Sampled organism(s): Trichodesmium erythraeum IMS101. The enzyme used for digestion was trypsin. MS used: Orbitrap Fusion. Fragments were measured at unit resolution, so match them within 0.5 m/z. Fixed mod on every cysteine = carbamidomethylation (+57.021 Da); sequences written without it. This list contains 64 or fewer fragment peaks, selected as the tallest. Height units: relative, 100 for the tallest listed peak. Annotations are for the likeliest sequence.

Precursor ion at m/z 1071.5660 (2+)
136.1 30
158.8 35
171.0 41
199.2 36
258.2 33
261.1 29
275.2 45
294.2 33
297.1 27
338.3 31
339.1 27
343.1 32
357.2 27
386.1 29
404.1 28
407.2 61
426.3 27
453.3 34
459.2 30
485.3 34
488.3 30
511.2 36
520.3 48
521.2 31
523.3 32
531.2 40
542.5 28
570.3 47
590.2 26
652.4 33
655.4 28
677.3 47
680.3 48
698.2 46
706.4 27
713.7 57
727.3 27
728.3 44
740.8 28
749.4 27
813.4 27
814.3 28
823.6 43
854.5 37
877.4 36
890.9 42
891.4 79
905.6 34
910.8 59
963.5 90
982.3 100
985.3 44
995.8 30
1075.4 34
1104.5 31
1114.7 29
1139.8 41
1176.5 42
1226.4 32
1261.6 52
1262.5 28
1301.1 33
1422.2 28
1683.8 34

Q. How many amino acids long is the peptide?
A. 18 residues.

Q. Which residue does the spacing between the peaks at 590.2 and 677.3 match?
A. Observed 87.1, residue mass 87.0, matched to serine (S).

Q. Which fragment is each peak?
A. 275.2 is y2 +QK; 404.1 is y3 +E; 590.2 is y4 +W; 677.3 is y5 +S; 1261.6 is y10; 1683.8 is y14; 890.9 is y15++ +P; 199.2 is b2 +VV; 459.2 is b4 +YP; 655.4 is b6 +PV; 995.8 is b9 +LLN; 386.1 is y3-H2O; 171.0 is a2; 136.1 is Imm-Y; 158.8 is Imm-W; 1262.5 is y10 13C

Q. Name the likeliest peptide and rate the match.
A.
* VVYPPVLLNDQNISWEQK (prob. 0.99)

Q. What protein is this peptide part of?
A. Glycosyl transferase, group 1 (Tery_2524, Q111U5), residues 182 to 199.

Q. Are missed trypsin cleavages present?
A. None.